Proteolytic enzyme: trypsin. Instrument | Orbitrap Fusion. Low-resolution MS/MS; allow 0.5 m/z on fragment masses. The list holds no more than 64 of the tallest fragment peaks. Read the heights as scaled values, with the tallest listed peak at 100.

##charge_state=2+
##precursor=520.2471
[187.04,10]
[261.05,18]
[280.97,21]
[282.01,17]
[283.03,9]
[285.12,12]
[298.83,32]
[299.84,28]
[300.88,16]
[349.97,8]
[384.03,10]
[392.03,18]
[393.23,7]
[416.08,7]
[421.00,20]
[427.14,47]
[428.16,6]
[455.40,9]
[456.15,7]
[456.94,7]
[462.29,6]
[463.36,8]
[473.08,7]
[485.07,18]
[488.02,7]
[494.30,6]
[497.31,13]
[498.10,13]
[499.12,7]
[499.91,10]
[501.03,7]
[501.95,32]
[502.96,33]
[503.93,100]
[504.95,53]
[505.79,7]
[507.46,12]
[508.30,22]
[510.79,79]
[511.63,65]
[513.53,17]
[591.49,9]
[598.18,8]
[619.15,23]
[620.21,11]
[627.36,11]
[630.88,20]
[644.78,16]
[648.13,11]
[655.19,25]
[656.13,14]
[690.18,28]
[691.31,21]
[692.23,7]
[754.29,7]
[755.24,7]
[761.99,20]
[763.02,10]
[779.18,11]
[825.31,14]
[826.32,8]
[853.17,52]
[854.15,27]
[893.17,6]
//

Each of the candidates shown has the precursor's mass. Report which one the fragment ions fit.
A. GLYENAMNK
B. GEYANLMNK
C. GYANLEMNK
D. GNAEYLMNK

B, which is GEYANLMNK.

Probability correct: 99%
Fragment ions:
261.05 y2
392.03 y3
619.15 y5
690.18 y6
853.17 y7
427.14 y7^2
187.04 b2
349.97 b3
421.00 b4
648.13 b6
779.18 b7
893.17 b8
488.02 y4-NH3
510.79 parent-H2O^2
620.21 y5 iso1
854.15 y7 iso1